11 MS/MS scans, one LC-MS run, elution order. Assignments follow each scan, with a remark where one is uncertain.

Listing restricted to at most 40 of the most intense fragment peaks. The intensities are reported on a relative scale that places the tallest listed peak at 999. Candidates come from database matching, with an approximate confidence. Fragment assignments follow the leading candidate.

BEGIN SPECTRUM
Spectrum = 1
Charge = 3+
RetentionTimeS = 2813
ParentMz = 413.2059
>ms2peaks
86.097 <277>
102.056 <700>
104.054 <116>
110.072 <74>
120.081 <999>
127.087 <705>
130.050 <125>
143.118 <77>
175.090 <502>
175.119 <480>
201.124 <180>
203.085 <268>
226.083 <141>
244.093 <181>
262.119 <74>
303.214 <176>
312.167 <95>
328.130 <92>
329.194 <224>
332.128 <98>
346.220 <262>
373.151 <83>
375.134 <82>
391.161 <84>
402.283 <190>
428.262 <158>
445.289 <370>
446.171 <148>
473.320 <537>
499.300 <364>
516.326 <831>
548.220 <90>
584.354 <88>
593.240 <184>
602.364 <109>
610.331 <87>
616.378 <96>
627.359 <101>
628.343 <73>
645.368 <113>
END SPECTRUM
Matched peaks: 120.08 = imm F | 516.33 = y4 | 102.06 = imm E | 175.09 = a2 | 175.12 = y1 | 445.29 = y3 | 499.30 = y4-NH3 | 203.09 = b2 | 346.22 = y2 | 329.19 = y2-NH3 | 593.24 = b5 | 244.09 = internal EN | 428.26 = y3-NH3 | 446.17 = b4 | 226.08 = internal EN-H2O | 104.05 = imm M | 645.37 = y5 | 627.36 = y5-H2O | 332.13 = b3 | 391.16 = internal ENF | 373.15 = internal ENF-H2O | 375.13 = internal MEN | 262.12 = internal NF | 628.34 = y5-NH3
Match: AMENFEAVK[+43.0058]R, probability 90%
Theoretical neutral mass: 1236.5921 Da | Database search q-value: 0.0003

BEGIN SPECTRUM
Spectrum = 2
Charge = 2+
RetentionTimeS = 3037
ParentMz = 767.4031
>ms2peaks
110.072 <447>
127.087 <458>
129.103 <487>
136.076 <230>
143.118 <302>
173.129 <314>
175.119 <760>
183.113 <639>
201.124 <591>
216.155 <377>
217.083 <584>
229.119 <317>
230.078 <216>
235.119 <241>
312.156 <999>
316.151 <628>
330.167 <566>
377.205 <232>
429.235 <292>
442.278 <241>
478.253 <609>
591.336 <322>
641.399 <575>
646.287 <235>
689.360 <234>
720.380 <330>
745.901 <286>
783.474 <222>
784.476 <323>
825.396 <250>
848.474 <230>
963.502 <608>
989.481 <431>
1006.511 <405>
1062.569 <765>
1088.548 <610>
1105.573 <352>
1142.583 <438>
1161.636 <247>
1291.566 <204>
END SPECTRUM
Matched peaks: 312.16 = b3-H2O | 183.11 = b2-H2O | 316.15 = internal SEV | 1088.55 = y9-NH3 | 478.25 = y4 | 201.12 = b2 | 217.08 = internal SE | 330.17 = b3 | 129.10 = y1-H2O | 989.48 = y8-NH3 | 1006.51 = y8 | 1105.57 = y9 | 720.38 = y6 | 591.34 = y5 | 229.12 = internal EV | 173.13 = a2 | 429.24 = b4 | 377.21 = y3
Match: ISEVVDK[+43.0058]EITTEK, probability 85%
Theoretical neutral mass: 1532.7934 Da | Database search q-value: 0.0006

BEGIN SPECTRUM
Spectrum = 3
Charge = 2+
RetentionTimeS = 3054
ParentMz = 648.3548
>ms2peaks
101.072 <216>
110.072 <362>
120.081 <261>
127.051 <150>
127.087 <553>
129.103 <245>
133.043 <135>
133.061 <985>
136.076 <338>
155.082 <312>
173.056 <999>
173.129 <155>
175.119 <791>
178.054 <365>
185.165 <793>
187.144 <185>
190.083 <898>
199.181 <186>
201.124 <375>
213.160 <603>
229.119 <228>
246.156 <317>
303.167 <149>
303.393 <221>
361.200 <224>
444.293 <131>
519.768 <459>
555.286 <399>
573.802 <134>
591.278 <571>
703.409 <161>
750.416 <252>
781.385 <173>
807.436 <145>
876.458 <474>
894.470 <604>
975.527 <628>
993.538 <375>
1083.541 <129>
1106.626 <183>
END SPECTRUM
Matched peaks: 173.06 = y2-NH3 | 133.06 = y1 | 190.08 = y2 | 185.17 = a2 | 975.53 = b10-H2O | 894.47 = b9 | 213.16 = b2 | 876.46 = b9-H2O | 993.54 = b10 | 110.07 = imm H | 750.42 = b7 | 1106.63 = b11 | 303.17 = y3 | 807.44 = b8 | 1083.54 = y11
Match: VLIESHAGSVIGN, probability 99%
Theoretical neutral mass: 1294.6881 Da | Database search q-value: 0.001

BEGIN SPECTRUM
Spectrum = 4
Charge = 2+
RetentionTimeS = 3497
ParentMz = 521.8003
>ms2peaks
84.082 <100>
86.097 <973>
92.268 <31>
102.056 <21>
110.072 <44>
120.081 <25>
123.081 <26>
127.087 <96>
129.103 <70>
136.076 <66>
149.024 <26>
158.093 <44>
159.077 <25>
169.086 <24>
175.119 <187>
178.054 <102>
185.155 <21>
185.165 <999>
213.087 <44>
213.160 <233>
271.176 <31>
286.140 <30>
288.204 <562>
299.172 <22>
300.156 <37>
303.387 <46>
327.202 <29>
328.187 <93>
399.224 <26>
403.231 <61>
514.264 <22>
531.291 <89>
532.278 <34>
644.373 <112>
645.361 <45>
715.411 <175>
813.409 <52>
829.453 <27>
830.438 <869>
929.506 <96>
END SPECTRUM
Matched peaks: 185.17 = a2 | 86.10 = imm L/I | 830.44 = y7 | 288.20 = y2 | 213.16 = b2 | 175.12 = y1 | 715.41 = y6 | 644.37 = y5 | 929.51 = y8 | 328.19 = b3 | 531.29 = y4 | 403.23 = y3 | 813.41 = y7-NH3 | 158.09 = y1-NH3 | 300.16 = internal N[+0.9840]AL | 271.18 = y2-NH3 | 286.14 = internal VN[+0.9840]A | 399.22 = b4 | 514.26 = y4-NH3
Match: LVN[+0.9840]ALQDIR, probability 99%
Theoretical neutral mass: 1041.5819 Da | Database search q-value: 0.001

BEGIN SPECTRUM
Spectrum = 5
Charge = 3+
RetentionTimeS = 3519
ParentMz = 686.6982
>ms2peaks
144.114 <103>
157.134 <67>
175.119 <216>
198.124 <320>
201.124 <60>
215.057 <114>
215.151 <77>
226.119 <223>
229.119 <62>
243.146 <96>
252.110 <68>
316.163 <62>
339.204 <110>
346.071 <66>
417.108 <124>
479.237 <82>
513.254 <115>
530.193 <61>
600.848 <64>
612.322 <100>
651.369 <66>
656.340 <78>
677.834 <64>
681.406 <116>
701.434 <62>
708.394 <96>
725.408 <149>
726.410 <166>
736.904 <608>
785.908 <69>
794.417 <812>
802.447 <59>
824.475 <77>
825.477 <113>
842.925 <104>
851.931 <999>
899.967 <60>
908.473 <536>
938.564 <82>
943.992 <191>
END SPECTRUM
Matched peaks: 851.93 = y16++ | 794.42 = b14++ | 736.90 = y14++ | 908.47 = y17++ | 226.12 = b2-NH3 | 175.12 = y1 | 943.99 = y18++ | 681.41 = y7 | 339.20 = b3-NH3 | 144.11 = a1 | 708.39 = y13++ | 243.15 = b2 | 215.15 = a2 | 651.37 = y12++ | 600.85 = y11++ | 229.12 = internal LD | 899.97 = y17-NH3++ | 201.12 = internal LD-CO
Match: K[+43.0058]ALDDGNTSYLRPLPGAAR, probability 90%
Theoretical neutral mass: 2057.0654 Da

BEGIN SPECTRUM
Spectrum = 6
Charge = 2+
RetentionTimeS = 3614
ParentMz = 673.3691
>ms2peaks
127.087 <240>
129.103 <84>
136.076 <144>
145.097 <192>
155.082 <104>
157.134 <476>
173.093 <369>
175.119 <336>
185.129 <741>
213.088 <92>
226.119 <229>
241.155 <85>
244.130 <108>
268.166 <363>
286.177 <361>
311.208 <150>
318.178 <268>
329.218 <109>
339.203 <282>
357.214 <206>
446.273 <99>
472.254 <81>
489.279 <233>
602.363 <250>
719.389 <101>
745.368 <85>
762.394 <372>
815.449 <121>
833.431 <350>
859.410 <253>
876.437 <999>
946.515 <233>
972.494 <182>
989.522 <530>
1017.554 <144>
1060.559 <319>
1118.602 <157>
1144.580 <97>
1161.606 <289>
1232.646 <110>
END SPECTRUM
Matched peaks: 876.44 = y6 | 185.13 = b2 | 989.52 = y7 | 157.13 = a2 | 762.39 = y5 | 173.09 = internal AT | 268.17 = b3-H2O | 286.18 = b3 | 175.12 = y1 | 1060.56 = y8 | 1161.61 = y9 | 339.20 = b4-H2O | 859.41 = y6-NH3 | 602.36 = y4 | 489.28 = y3 | 226.12 = internal ATA-H2O | 357.21 = b4 | 145.10 = internal AT-CO | 972.49 = y7-NH3 | 1232.65 = y10 | 329.22 = a4 | 244.13 = internal ATA | 155.08 = internal AT-H2O | 1144.58 = y9-NH3 | 745.37 = y5-NH3 | 472.25 = y3-NH3
Match: IATALNC[+57.0215]LKE[+57.0215]R, probability 40%; or IATALNC[+57.0215]LK[+57.0215]ER, probability 35%
Positional isomers that this scan does not fully resolve.

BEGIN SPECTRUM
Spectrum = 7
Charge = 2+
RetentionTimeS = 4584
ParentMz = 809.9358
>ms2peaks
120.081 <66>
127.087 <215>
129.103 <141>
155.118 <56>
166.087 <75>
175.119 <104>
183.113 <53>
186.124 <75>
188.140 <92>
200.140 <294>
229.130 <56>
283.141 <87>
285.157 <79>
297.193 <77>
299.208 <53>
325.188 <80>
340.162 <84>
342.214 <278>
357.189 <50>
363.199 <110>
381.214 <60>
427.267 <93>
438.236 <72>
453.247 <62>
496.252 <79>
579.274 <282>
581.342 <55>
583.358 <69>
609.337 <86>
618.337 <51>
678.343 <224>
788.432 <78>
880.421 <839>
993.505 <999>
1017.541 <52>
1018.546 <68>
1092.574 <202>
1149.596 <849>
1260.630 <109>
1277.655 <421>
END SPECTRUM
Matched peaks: 993.51 = y9 | 1149.60 = y11 | 880.42 = y8 | 1277.66 = y12 | 579.27 = y5 | 342.21 = b3 | 678.34 = y6 | 1092.57 = y10 | 363.20 = y3 | 1260.63 = y12-NH3 | 175.12 = y1 | 609.34 = b6-NH3 | 325.19 = b3-NH3 | 285.16 = internal QGV | 453.25 = b4-NH3 | 229.13 = internal GK[+43.0058] | 357.19 = internal GK[+43.0058]Q
Match: IGK[+43.0058]QGVIAMVSESTR, probability 85%
Theoretical neutral mass: 1617.8508 Da | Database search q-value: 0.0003

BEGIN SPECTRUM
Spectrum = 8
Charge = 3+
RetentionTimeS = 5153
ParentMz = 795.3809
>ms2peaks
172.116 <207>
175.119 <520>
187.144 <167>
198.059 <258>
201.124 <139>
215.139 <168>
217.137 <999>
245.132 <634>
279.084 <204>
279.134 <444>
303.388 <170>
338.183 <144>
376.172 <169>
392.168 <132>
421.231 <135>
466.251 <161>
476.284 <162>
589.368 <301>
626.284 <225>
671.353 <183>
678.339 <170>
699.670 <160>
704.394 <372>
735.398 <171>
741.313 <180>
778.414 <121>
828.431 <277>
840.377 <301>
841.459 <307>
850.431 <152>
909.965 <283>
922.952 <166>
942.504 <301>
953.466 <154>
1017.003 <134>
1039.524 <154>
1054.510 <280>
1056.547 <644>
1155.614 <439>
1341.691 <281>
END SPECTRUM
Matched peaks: no assignments
Match: unidentified

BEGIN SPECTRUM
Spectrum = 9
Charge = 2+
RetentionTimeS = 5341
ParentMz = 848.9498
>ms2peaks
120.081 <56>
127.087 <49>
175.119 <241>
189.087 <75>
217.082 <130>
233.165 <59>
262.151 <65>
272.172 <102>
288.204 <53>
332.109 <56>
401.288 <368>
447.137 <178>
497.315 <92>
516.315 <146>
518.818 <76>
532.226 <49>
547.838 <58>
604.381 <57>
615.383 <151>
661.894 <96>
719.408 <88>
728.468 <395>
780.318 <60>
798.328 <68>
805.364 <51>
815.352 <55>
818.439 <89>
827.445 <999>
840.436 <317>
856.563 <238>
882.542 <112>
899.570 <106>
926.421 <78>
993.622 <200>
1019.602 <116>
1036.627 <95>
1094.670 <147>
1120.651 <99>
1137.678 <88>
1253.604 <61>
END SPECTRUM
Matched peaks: 728.47 = y6 | 401.29 = y3 | 840.44 = parent-NH3++ | 175.12 = y1 | 447.14 = b4 | 615.38 = y5 | 516.32 = y4 | 217.08 = b2 | 1019.60 = y8-NH3 | 882.54 = y7-NH3 | 899.57 = y7 | 1120.65 = y9-NH3 | 1036.63 = y8 | 1137.68 = y9 | 518.82 = y8++ | 189.09 = a2 | 798.33 = b7 | 780.32 = b7-H2O | 332.11 = b3 | 288.20 = y2
Match: SEDDLTHK[+43.0058]LVDIIR, probability 90%
Theoretical neutral mass: 1695.8792 Da | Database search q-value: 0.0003

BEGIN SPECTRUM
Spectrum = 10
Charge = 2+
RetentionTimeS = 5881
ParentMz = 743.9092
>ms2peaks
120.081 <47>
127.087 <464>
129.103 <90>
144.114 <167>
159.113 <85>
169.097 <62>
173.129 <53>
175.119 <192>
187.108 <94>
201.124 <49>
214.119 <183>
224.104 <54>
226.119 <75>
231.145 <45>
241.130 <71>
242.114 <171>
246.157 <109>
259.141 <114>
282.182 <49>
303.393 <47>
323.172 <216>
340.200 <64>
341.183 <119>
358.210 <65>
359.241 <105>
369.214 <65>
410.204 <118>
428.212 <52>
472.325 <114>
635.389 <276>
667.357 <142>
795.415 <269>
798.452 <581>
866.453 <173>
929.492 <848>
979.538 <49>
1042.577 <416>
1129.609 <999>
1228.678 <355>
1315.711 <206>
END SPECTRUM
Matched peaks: 1129.61 = y9 | 929.49 = y7 | 798.45 = y6 | 1042.58 = y8 | 1228.68 = y10 | 635.39 = y5 | 1315.71 = y11 | 175.12 = y1 | 242.11 = b2-NH3 | 144.11 = a1 | 341.18 = b3-NH3 | 259.14 = b2 | 472.33 = y4 | 246.16 = y2 | 359.24 = y3 | 187.11 = internal SV | 159.11 = internal SV-CO | 241.13 = b2-H2O | 358.21 = b3 | 340.20 = b3-H2O | 169.10 = internal SV-H2O | 173.13 = internal SL-CO | 428.21 = b4-NH3 | 201.12 = internal SL | 231.15 = a2
Match: K[+43.0058]SVSLMYYLIAR, probability 60%; or [+43.0058]-KSVSLMYYLIAR, probability 30%
Positional isomers that this scan does not fully resolve.

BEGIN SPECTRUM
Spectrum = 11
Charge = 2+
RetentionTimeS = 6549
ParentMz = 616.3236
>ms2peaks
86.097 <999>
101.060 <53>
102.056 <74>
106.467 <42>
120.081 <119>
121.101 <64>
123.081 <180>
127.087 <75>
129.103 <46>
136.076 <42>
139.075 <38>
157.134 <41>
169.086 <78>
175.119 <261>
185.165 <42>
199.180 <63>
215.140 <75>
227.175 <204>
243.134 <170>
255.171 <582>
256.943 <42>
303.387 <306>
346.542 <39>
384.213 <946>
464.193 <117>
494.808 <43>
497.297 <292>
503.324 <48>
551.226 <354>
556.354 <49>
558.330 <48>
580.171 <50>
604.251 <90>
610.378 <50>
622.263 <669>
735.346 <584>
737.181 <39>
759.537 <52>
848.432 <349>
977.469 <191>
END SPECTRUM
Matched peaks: 86.10 = imm L/I | 384.21 = b3 | 622.26 = y5 | 735.35 = y6 | 255.17 = b2 | 551.23 = y4 | 848.43 = y7 | 497.30 = b4 | 175.12 = y1 | 227.18 = a2 | 977.47 = y8 | 243.13 = internal IE | 464.19 = y3 | 604.25 = y5-H2O | 215.14 = internal IE-CO | 102.06 = imm E | 610.38 = b5
Match: [+27.9949]-LIELLASC[+57.0215]ER, probability 90%
Theoretical neutral mass: 1230.6278 Da | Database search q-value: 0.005

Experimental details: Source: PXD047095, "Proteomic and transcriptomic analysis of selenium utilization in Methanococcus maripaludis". The sample was taken from Methanococcus maripaludis. The study asks which genes and proteins of the methanogenic archaeon Methanococcus maripaludis respond to selenium supply. Five replicate cultures grown with selenite (culture 0) were serially passaged eight times in selenium-free medium (cultures 1 to 8), and the proteome and transcriptome of selenium-adequate and selenium-depleted cells were compared. Selenium sources and putative transporter mutants were further tested with a reporter strain. Sample details: strain: JJ (DSM 2067); genome: CP026606; material: cells; medium: McSe medium. The peptides result from digestion with trypsin. Fragment spectra were generated by HCD and measured on Q Exactive.